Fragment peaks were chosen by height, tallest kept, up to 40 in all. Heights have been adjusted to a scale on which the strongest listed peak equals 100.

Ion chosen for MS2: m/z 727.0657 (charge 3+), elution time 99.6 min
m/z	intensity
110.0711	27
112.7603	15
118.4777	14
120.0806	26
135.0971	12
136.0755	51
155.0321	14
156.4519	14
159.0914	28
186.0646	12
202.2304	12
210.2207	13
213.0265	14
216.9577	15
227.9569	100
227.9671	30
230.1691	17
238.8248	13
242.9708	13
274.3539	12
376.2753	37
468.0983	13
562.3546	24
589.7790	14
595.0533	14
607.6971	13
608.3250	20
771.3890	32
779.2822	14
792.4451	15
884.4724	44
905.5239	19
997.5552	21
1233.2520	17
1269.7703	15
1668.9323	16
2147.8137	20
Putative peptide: [TMT6plex]-YNTYLLNYLTEWK[TMT6plex] (very strong)
Modified residues: a TMT 6/10/11-plex tag on the N-terminus and a TMT 6/10/11-plex tag on K13 | Formula: C99[13C]8H157N19[15N]2O27 | Mass error: -0.6 ppm | Cleavages seen: 8 of 12 | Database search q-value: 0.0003 | Neutral mass: 2178.175 Da | Order not shown by the fragments: Y1-T3, N7-Y8, T10-E11
Identified fragments:
376.2753,y1
562.3546,y2
792.4451,y4
905.5239,y5
608.3250,b3
771.3890,b4
884.4724,b5
997.5552,b6
136.0755,imm Y
159.0914,imm W
230.1691,tag ion

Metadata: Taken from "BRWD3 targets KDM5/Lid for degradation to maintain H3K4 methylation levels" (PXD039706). Sample species: Drosophila melanogaster. Proteins were proteolysed with trypsin. Mass spectrometer: Orbitrap Fusion. Fragmentation method: HCD.